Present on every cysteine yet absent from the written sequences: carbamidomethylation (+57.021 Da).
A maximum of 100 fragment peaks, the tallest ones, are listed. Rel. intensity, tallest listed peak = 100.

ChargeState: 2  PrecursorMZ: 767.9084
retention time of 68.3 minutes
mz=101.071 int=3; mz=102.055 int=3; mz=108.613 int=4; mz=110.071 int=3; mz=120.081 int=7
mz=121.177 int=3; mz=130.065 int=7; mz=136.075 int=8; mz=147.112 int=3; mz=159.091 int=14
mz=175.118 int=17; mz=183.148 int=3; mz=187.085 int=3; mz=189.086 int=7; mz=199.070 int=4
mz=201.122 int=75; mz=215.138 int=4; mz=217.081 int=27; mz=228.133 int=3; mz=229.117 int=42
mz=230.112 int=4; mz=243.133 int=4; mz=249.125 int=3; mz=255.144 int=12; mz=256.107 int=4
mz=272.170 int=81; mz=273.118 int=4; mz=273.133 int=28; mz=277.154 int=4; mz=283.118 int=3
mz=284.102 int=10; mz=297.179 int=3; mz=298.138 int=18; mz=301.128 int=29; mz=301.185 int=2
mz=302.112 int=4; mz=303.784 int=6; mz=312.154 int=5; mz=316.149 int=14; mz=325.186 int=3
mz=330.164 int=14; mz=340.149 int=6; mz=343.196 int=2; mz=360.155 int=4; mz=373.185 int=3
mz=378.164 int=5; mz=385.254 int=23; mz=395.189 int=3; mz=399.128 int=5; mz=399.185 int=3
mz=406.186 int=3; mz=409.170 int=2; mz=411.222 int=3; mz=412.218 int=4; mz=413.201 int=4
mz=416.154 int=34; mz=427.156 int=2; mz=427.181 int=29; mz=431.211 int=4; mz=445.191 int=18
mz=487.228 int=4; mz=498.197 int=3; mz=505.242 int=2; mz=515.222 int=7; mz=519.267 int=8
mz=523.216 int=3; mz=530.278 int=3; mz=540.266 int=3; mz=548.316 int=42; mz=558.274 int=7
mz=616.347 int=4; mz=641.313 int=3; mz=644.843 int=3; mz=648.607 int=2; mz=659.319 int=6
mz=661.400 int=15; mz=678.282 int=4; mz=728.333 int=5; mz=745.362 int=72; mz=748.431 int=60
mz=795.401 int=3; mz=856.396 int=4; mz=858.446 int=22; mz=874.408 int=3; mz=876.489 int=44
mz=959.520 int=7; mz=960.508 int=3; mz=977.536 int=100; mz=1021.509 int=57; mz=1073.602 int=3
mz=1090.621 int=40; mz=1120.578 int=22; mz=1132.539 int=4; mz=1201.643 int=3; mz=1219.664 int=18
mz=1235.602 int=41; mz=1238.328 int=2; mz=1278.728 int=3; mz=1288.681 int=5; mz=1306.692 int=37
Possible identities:
- DISELTQSIYIPR (confidence 99%)
Modifications: none; Calculated monoisotopic mass: 1533.8039 Da; Precursor mass error: -1.1 ppm; Share of listed intensity explained: 63%; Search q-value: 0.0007; Precursor neutral mass: 1533.802 Da
Assigned peaks: 101.071 is Imm-Q; 102.055 is Imm-E; 136.075 is Imm-Y; 175.118 is y1; 189.086 is internal SE-CO; 199.070 is internal SE-H2O; 201.122 is a2; 215.138 is internal LT; 217.081 is internal SE; 229.117 is b2; 230.112 is internal TQ; 243.133 is internal EL; 255.144 is y2-NH3; 272.170 is y2; 277.154 is internal IY; 298.138 is b3-H2O; 312.154 is internal ISE-H2O; 316.149 is b3; 325.186 is internal LTQ-H2O; 330.164 is internal ISE; 343.196 is internal LTQ; 385.254 is y3; 427.181 is b4-H2O; 431.211 is internal SELT; 445.191 is b4; 530.278 is a5; 540.266 is b5-H2O; 548.316 is y4; 558.274 is b5; 641.313 is b6-H2O; 644.843 is y11-H2O 2+; 659.319 is b6; 661.400 is y5; 748.431 is y6; 856.396 is b8-H2O; 874.408 is b8; 876.489 is y7; 959.520 is y8-H2O; 960.508 is y8-NH3; 977.536 is y8; 1073.602 is y9-NH3; 1090.621 is y9; 1132.539 is b10-H2O; 1201.643 is y10-H2O; 1219.664 is y10; 1288.681 is y11-H2O; 1306.692 is y11

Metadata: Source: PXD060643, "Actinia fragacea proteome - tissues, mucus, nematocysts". Derived from Actinia fragacea. Experimental condition: extract: SDT buffer protein extract, trypsin digest. The proteins underwent trypsin digestion. These are HCD spectra acquired on Q Exactive HF.